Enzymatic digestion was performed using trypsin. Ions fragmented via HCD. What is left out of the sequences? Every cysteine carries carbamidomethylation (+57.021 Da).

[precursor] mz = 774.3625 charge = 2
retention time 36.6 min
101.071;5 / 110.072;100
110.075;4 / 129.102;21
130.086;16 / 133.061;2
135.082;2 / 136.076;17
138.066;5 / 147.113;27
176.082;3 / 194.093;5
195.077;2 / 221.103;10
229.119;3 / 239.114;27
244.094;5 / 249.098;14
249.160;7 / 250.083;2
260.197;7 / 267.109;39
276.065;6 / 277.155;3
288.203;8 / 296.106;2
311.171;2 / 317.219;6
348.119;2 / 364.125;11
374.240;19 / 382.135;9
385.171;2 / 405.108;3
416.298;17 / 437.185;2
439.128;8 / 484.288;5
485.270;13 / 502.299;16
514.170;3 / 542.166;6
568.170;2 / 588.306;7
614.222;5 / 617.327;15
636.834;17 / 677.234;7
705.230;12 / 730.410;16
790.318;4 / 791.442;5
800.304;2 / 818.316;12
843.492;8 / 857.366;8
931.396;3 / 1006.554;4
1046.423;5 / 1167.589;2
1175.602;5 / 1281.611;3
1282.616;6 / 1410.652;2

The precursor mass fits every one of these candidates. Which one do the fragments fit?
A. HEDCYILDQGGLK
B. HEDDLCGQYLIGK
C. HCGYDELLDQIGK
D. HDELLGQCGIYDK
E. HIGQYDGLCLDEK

Choose A, HEDCYILDQGGLK. A count of matched b and y ions gives 18 for A, 6 for B, 3 for C, 3 for D and 2 for E.

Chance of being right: 99%
Matched peaks: 110.072 is Imm-H, 267.109 is b2, 239.114 is a2, 147.113 is y1, 129.102 is y1-18, 374.240 is y4, 136.076 is Imm-Y, 730.410 is y7, 130.086 is y1-17, 502.299 is y5, 617.327 is y6, 249.098 is b2-18, 485.270 is y5-17, 705.230 is b5, 818.316 is b6, 364.125 is b3-18, 382.135 is b3, 843.492 is y8, 439.128 is DCY internal, 677.234 is a5, 249.160 is YI-28 internal, 260.197 is y2, 317.219 is y3, 542.166 is b4, 276.065 is DC internal, 101.071 is Imm-Q, 1046.423 is b8, 244.094 is DQ internal, 1006.554 is y9, 790.318 is a6, 405.108 is EDC internal, 229.119 is LD internal, 1281.611 is y11, 931.396 is b7, 277.155 is YI internal, 514.170 is a4, 568.170 is EDCY internal, 800.304 is b6-18, 437.185 is CYI internal, 1410.652 is y12